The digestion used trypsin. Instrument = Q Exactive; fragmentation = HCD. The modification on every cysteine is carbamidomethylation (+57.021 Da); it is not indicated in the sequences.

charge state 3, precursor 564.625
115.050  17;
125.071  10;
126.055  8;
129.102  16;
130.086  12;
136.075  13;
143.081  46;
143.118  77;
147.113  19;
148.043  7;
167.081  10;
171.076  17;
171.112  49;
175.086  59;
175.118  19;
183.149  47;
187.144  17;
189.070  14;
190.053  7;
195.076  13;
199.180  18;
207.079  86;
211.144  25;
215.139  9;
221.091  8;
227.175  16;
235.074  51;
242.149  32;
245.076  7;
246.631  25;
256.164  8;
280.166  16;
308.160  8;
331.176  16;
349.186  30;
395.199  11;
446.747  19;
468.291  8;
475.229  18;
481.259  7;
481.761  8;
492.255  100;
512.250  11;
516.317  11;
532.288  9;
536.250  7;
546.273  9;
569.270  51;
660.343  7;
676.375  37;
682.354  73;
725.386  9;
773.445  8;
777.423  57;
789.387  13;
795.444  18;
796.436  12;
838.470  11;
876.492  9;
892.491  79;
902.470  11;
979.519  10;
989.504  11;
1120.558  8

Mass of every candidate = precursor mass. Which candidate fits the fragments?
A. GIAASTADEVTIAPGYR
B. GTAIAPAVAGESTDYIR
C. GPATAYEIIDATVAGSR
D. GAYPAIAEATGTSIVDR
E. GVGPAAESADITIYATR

GIAASTADEVTIAPGYR (A).

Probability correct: 99%
Peak labels:
y1+ 175.12
y3+ 395.20
y4+ 492.26
y4++ 246.63
y6+ 676.38
y7+ 777.42
y8+ 876.49
y10+ 1120.56
b2+ 171.11
b3+ 242.15
y4-NH3+ 475.23
a2+ 143.12
IAA internal 256.16
immonium Y 136.08